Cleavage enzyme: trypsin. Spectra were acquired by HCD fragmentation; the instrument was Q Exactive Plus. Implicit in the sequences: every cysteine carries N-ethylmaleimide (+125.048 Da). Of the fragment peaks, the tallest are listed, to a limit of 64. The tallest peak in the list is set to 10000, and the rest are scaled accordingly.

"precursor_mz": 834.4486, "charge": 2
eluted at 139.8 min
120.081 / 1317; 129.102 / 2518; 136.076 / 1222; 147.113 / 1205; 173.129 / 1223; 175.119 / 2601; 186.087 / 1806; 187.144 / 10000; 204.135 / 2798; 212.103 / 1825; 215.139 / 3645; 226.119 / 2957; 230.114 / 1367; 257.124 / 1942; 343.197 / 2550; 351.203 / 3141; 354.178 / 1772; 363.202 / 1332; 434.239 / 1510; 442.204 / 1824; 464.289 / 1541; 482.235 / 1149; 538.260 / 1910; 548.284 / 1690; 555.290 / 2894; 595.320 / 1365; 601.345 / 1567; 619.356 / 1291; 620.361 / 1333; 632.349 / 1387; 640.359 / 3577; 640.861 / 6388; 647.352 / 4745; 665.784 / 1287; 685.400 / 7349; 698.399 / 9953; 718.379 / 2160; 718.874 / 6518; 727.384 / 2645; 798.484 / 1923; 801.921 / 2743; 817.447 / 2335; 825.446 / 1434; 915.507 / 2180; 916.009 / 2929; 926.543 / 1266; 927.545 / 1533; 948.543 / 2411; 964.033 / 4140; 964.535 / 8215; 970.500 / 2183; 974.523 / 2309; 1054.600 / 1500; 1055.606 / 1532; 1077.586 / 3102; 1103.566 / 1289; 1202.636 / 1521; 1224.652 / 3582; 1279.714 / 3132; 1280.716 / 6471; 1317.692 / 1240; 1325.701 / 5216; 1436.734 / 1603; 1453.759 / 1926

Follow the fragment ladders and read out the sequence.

With a charge of 2+, the precursor at m/z 834.4486 amounts to 1666.883 Da as a neutral molecule.

Take water plus a proton (19.018) as the start and read the y series from the C-terminus:
y1 147.113: +128.095 = K
y2 204.135: +57.022 = G
y3 351.203: +147.068 = F
y4 464.289: +113.086 = L/I
y5 601.345: +137.056 = H
y6 698.399: +97.054 = P
y8 948.543: +250.144 = perhaps H + L/I (order unknown)
y9 1077.586: +129.043 = E
y10 1224.652: +147.066 = F
y11 1325.701: +101.049 = T
y12 1453.759: +128.058 = Q
From the end of the y ladder to the whole peptide (MH+): 214.13 = perhaps L/I + T (order unknown)

The b ladder begins at 1.007 (a proton) and is read from the N-terminus:
b2 215.139: +214.132 = perhaps L/I + T (order unknown)
b3 343.197: +128.058 = Q
b? 970.500: +627.303 = a gap that this step does not resolve
b? 1317.692: +347.192 = a gap that this step does not resolve
The last b ion falls 332.19 short of MH+ minus water, which corresponds to a gap that this step does not resolve

Reading, N- to C-terminus: [gap 214.132]QTFE[gap 250.144]PHLFGK (unresolved stretches are given as masses). L = Leu or Ile.

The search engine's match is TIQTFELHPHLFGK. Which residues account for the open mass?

TI weighs 214.132, for the gap of 214.132.
LH weighs 250.143, for the gap of 250.144.
The whole peptide comes to 1666.883 Da, against 1666.883 measured.

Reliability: 99%
Ion assignments:
| m/z | ion |
|---|---|
| 187.14 | a2 |
| 698.40 | y6 |
| 718.87 | y12-NH3++ |
| 1325.70 | y11 |
| 215.14 | b2 |
| 1224.65 | y10 |
| 351.20 | y3 |
| 1077.59 | y9 |
| 204.14 | y2 |
| 727.38 | y12++ |
| 343.20 | b3 |
| 129.10 | y1-H2O |
| 948.54 | y8 |
| 970.50 | b8 |
| 718.38 | y12-H2O++ |
| 1453.76 | y12 |
| 212.10 | int(QT-H2O) |
| 1436.73 | y12-NH3 |
| 601.35 | y5 |
| 464.29 | y4 |
| 825.45 | precursor-H2O++ |
| 230.11 | int(QT) |
| 120.08 | imm F |
| 1317.69 | b11 |
| 147.11 | y1 |